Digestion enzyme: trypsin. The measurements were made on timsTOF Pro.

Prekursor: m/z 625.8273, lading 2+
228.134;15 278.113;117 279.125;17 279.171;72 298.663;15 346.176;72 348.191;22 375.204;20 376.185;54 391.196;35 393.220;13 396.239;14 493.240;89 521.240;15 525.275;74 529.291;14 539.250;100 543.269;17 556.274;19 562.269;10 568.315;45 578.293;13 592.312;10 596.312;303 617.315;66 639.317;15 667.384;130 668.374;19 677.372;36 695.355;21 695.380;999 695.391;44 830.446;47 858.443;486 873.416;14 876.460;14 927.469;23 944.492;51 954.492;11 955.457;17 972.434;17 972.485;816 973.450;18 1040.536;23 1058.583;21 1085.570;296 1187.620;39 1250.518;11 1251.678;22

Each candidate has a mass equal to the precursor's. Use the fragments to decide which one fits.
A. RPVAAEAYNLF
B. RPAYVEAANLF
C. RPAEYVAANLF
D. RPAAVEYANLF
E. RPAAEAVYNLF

(E)
Series b and y, matched ions: 8 for A, 5 for B, 6 for C, 6 for D and 10 for E.

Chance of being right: 99%
Peak annotations: {"279.171": "y2", "556.274": "y4", "525.275": "b5", "596.312": "b6", "298.663": "b6^2+", "695.380": "b7", "348.191": "b7^2+", "858.443": "b8", "972.485": "b9", "1085.570": "b10", "375.204": "y3-18", "376.185": "y3-17", "539.250": "y4-17", "677.372": "b7-18", "955.457": "b9-17", "568.315": "a6", "667.384": "a7", "830.446": "a8", "944.492": "a9", "617.315": "precursor-17^2+", "228.134": "int NL", "278.113": "int YN", "391.196": "int YNL"}